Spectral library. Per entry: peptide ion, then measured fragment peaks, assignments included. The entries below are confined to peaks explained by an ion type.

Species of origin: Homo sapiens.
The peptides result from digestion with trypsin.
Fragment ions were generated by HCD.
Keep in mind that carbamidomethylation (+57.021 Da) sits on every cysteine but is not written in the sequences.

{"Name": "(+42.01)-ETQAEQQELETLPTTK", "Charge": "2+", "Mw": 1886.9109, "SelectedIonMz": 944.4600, "peakList": [
  {"peak_mz": 129.102, "I": 5, "assignment": "y1-H2O"},
  {"peak_mz": 130.086, "I": 2, "assignment": "y1-NH3"},
  {"peak_mz": 147.113, "I": 2, "assignment": "y1"},
  {"peak_mz": 172.060, "I": 7, "assignment": "b1"},
  {"peak_mz": 212.102, "I": 8, "assignment": "int TQ-H2O"},
  {"peak_mz": 230.113, "I": 24, "assignment": "int TQ"},
  {"peak_mz": 230.148, "I": 8, "assignment": "y2-H2O"},
  {"peak_mz": 240.097, "I": 6, "assignment": "int EQ-H2O"},
  {"peak_mz": 248.160, "I": 16, "assignment": "y2"},
  {"peak_mz": 255.096, "I": 7, "assignment": "b2-H2O"},
  {"peak_mz": 258.107, "I": 1, "assignment": "int EQ"},
  {"peak_mz": 273.106, "I": 4, "assignment": "b2"},
  {"peak_mz": 282.144, "I": 5, "assignment": "int PTT-H2O"},
  {"peak_mz": 300.155, "I": 1, "assignment": "int PTT"},
  {"peak_mz": 301.149, "I": 5, "assignment": "int TQA"},
  {"peak_mz": 329.146, "I": 2, "assignment": "int QAE"},
  {"peak_mz": 331.195, "I": 1, "assignment": "y3-H2O"},
  {"peak_mz": 349.207, "I": 6, "assignment": "y3"},
  {"peak_mz": 368.154, "I": 1, "assignment": "int EQQ-H2O"},
  {"peak_mz": 383.154, "I": 19, "assignment": "b3-H2O"},
  {"peak_mz": 386.163, "I": 1, "assignment": "int EQQ"},
  {"peak_mz": 401.164, "I": 8, "assignment": "b3"},
  {"peak_mz": 428.249, "I": 23, "assignment": "y4-H2O"},
  {"peak_mz": 430.192, "I": 2, "assignment": "int TQAE"},
  {"peak_mz": 446.259, "I": 100, "assignment": "y4"},
  {"peak_mz": 454.196, "I": 6, "assignment": "b4-H2O"},
  {"peak_mz": 472.203, "I": 15, "assignment": "b4"},
  {"peak_mz": 559.342, "I": 9, "assignment": "y5"},
  {"peak_mz": 601.245, "I": 2, "assignment": "b5"},
  {"peak_mz": 660.391, "I": 8, "assignment": "y6"},
  {"peak_mz": 771.416, "I": 1, "assignment": "y7-H2O"},
  {"peak_mz": 789.434, "I": 8, "assignment": "y7"},
  {"peak_mz": 902.512, "I": 2, "assignment": "y8"},
  {"peak_mz": 986.414, "I": 8, "assignment": "b8"},
  {"peak_mz": 1031.565, "I": 6, "assignment": "y9"},
  {"peak_mz": 1270.646, "I": 2, "assignment": "y11-NH3"},
  {"peak_mz": 1416.708, "I": 4, "assignment": "y12"},
  {"peak_mz": 1487.748, "I": 4, "assignment": "y13"}
]}
Probability correct: 0.99

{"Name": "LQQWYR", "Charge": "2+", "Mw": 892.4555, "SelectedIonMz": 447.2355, "peakList": [
  {"peak_mz": 136.076, "I": 10, "assignment": "Y immonium"},
  {"peak_mz": 158.093, "I": 3, "assignment": "y1-NH3"},
  {"peak_mz": 159.092, "I": 3, "assignment": "W immonium"},
  {"peak_mz": 175.119, "I": 25, "assignment": "y1"},
  {"peak_mz": 225.124, "I": 15, "assignment": "b2-NH3"},
  {"peak_mz": 242.151, "I": 20, "assignment": "b2"},
  {"peak_mz": 321.157, "I": 3, "assignment": "y2-NH3"},
  {"peak_mz": 338.183, "I": 15, "assignment": "y2"},
  {"peak_mz": 524.262, "I": 36, "assignment": "y3"},
  {"peak_mz": 634.309, "I": 13, "assignment": "y4-H2O"},
  {"peak_mz": 635.299, "I": 17, "assignment": "y4-NH3"},
  {"peak_mz": 652.321, "I": 100, "assignment": "y4"},
  {"peak_mz": 763.356, "I": 24, "assignment": "y5-NH3"},
  {"peak_mz": 780.379, "I": 25, "assignment": "y5"}
]}
Probability correct: 0.99

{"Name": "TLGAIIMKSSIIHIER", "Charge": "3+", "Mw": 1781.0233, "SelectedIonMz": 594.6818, "peakList": [
  {"peak_mz": 110.072, "I": 4, "assignment": "H immonium"},
  {"peak_mz": 143.118, "I": 4, "assignment": "int LG-CO"},
  {"peak_mz": 171.112, "I": 2, "assignment": "int LG"},
  {"peak_mz": 175.119, "I": 8, "assignment": "y1"},
  {"peak_mz": 187.144, "I": 100, "assignment": "a2"},
  {"peak_mz": 197.129, "I": 3, "assignment": "b2-H2O"},
  {"peak_mz": 199.180, "I": 4, "assignment": "int II-CO"},
  {"peak_mz": 215.139, "I": 23, "assignment": "b2"},
  {"peak_mz": 227.175, "I": 3, "assignment": "int II"},
  {"peak_mz": 242.150, "I": 23, "assignment": "int LGA"},
  {"peak_mz": 260.143, "I": 6, "assignment": "int MK"},
  {"peak_mz": 272.160, "I": 14, "assignment": "b3"},
  {"peak_mz": 277.656, "I": 6, "assignment": "y4++"},
  {"peak_mz": 304.161, "I": 5, "assignment": "y2"},
  {"peak_mz": 315.201, "I": 4, "assignment": "a4"},
  {"peak_mz": 325.186, "I": 3, "assignment": "b4-H2O"},
  {"peak_mz": 334.196, "I": 3, "assignment": "y5++"},
  {"peak_mz": 343.197, "I": 9, "assignment": "b4"},
  {"peak_mz": 355.233, "I": 11, "assignment": "int LGAI"},
  {"peak_mz": 417.246, "I": 8, "assignment": "y3"},
  {"peak_mz": 428.288, "I": 2, "assignment": "a5"},
  {"peak_mz": 456.281, "I": 3, "assignment": "b5"},
  {"peak_mz": 477.772, "I": 2, "assignment": "y8++"},
  {"peak_mz": 523.303, "I": 7, "assignment": "y14+++"},
  {"peak_mz": 541.819, "I": 13, "assignment": "y9++"},
  {"peak_mz": 554.304, "I": 21, "assignment": "y4"},
  {"peak_mz": 560.999, "I": 4, "assignment": "y15+++"},
  {"peak_mz": 607.339, "I": 13, "assignment": "y10++"},
  {"peak_mz": 663.881, "I": 17, "assignment": "y11++"},
  {"peak_mz": 667.388, "I": 15, "assignment": "y5"},
  {"peak_mz": 720.423, "I": 10, "assignment": "y12++"},
  {"peak_mz": 755.942, "I": 4, "assignment": "y13++"},
  {"peak_mz": 780.473, "I": 5, "assignment": "y6"},
  {"peak_mz": 784.453, "I": 46, "assignment": "y14++"},
  {"peak_mz": 840.999, "I": 3, "assignment": "y15++"},
  {"peak_mz": 867.506, "I": 11, "assignment": "y7"},
  {"peak_mz": 954.535, "I": 38, "assignment": "y8"},
  {"peak_mz": 1082.632, "I": 16, "assignment": "y9"},
  {"peak_mz": 1213.671, "I": 16, "assignment": "y10"},
  {"peak_mz": 1326.758, "I": 5, "assignment": "y11"}
]}
Probability correct: 0.99

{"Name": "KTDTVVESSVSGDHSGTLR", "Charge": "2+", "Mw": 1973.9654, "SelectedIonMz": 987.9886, "peakList": [
  {"peak_mz": 175.119, "I": 8, "assignment": "y1"},
  {"peak_mz": 300.118, "I": 4, "assignment": "int TDT-H2O"},
  {"peak_mz": 318.130, "I": 5, "assignment": "int TDT"},
  {"peak_mz": 345.177, "I": 21, "assignment": "b3"},
  {"peak_mz": 417.196, "I": 4, "assignment": "int TDTV"},
  {"peak_mz": 428.214, "I": 5, "assignment": "b4-H2O"},
  {"peak_mz": 446.221, "I": 5, "assignment": "b4"},
  {"peak_mz": 446.276, "I": 7, "assignment": "y4"},
  {"peak_mz": 517.300, "I": 7, "assignment": "a5"},
  {"peak_mz": 527.286, "I": 30, "assignment": "b5-H2O"},
  {"peak_mz": 533.303, "I": 14, "assignment": "y5"},
  {"peak_mz": 545.294, "I": 34, "assignment": "b5"},
  {"peak_mz": 616.366, "I": 6, "assignment": "a6"},
  {"peak_mz": 626.348, "I": 7, "assignment": "b6-H2O"},
  {"peak_mz": 644.363, "I": 45, "assignment": "b6"},
  {"peak_mz": 670.364, "I": 96, "assignment": "y6"},
  {"peak_mz": 755.389, "I": 6, "assignment": "b7-H2O"},
  {"peak_mz": 773.410, "I": 23, "assignment": "b7"},
  {"peak_mz": 815.907, "I": 6, "assignment": "y16++"},
  {"peak_mz": 816.405, "I": 7, "assignment": "y16++ M+1"},
  {"peak_mz": 842.413, "I": 26, "assignment": "y8"},
  {"peak_mz": 860.434, "I": 5, "assignment": "b8"},
  {"peak_mz": 923.946, "I": 19, "assignment": "y18++"},
  {"peak_mz": 929.443, "I": 65, "assignment": "y9"},
  {"peak_mz": 947.462, "I": 5, "assignment": "b9"},
  {"peak_mz": 978.988, "I": 100, "assignment": "precursor-H2O++"},
  {"peak_mz": 1028.521, "I": 34, "assignment": "y10"},
  {"peak_mz": 1046.533, "I": 18, "assignment": "b10"},
  {"peak_mz": 1115.549, "I": 41, "assignment": "y11"},
  {"peak_mz": 1116.537, "I": 13, "assignment": "b11-NH3"},
  {"peak_mz": 1133.569, "I": 6, "assignment": "b11"},
  {"peak_mz": 1202.578, "I": 60, "assignment": "y12"},
  {"peak_mz": 1305.617, "I": 29, "assignment": "b13"},
  {"peak_mz": 1313.623, "I": 6, "assignment": "y13-H2O"},
  {"peak_mz": 1314.619, "I": 7, "assignment": "y13-H2O M+1"},
  {"peak_mz": 1331.627, "I": 74, "assignment": "y13"},
  {"peak_mz": 1412.667, "I": 4, "assignment": "y14-H2O"},
  {"peak_mz": 1430.689, "I": 84, "assignment": "y14"},
  {"peak_mz": 1529.753, "I": 19, "assignment": "y15"},
  {"peak_mz": 1630.822, "I": 11, "assignment": "y16"}
]}
Probability correct: 0.99